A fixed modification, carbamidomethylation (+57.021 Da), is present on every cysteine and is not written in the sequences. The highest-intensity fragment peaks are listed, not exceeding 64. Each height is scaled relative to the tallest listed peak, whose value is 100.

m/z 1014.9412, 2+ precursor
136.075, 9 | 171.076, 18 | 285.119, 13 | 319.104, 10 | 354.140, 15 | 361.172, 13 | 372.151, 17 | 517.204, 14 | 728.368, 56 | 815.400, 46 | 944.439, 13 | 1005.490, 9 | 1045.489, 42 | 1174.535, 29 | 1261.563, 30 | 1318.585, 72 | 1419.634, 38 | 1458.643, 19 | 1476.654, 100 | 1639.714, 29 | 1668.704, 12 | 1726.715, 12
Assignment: GGSTSYGTGSETESPRNPSSA
Estimated confidence: 0.99
Elemental formula: C80H125N25O37 | Monoisotopic mass: 2027.8668 Da | Mass error: +0.5 ppm | Bond coverage: 11 of 20 | Protein: Fibrinogen alpha chain (FGA, P02671) | Protein positions: 272-292 | Organism: Homo sapiens | Precursor neutral mass: 2027.868 Da
Fragment assignments:
136.075, 9 = immonium Y | 171.076, 18 = ? | 285.119, 13 = b4-H2O | 319.104, 10 = ? | 354.140, 15 = ? | 361.172, 13 = y4 | 372.151, 17 = b5-H2O | 517.204, 14 = ? | 728.368, 56 = y7 | 815.400, 46 = y8 | 944.439, 13 = y9 | 1005.490, 9 = ? | 1045.489, 42 = y10 | 1174.535, 29 = y11 | 1261.563, 30 = y12 | 1318.585, 72 = y13 | 1419.634, 38 = y14 | 1458.643, 19 = y15-H2O | 1476.654, 100 = y15 | 1639.714, 29 = y16 | 1668.704, 12 = b17 | 1726.715, 12 = ?

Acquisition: The sample is from Homo sapiens. Sample conditions: clinical group: histologically normal; time: adult; material: gallbladder; extract: basic reversed-phase peptide fractionation; method: basic reversed-phase fractionation, LTQ Orbitrap Elite; fraction: 11. Fragmentation = HCD.